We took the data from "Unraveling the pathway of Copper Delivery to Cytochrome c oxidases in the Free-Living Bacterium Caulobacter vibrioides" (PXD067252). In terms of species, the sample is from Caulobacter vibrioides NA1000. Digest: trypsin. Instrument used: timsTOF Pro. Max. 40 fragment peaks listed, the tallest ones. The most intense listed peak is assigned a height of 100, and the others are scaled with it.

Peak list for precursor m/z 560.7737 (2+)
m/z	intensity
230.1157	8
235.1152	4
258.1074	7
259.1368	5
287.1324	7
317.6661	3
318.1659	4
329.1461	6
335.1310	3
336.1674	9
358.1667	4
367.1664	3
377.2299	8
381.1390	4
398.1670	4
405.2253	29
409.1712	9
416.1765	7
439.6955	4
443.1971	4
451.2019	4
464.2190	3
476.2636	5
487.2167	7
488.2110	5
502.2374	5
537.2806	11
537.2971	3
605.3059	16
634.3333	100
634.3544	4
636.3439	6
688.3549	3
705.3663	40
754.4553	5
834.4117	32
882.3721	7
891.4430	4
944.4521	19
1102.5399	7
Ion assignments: 230.1157 (y3+ +PGG), 367.1664 (y4+ +H), 537.2806 (y6+ +GL), 634.3333 (y7+ +P), 317.6661 (y7++), 705.3663 (y8+ +A), 834.4117 (y9+ +E), 287.1324 (b3+ +TGQ), 416.1765 (b4+ +E), 487.2167 (b5+ +A), 891.4430 (b9+), 944.4521 (y10-H2O+), 398.1670 (b4-H2O+), 259.1368 (a3+), 258.1074 (int(QE)), 329.1461 (int(QEA)), 405.2253 (int(PGLH))
Peptide: TGQEAPGLHPGG
Certainty: confident
Formula: C47H73N15O17
Share of listed intensity explained: 70%
Organism: Caulobacter vibrioides
Observed mass: 1119.533 Da
Order taken from the database: T1-Q3, G7-L8, P10-G12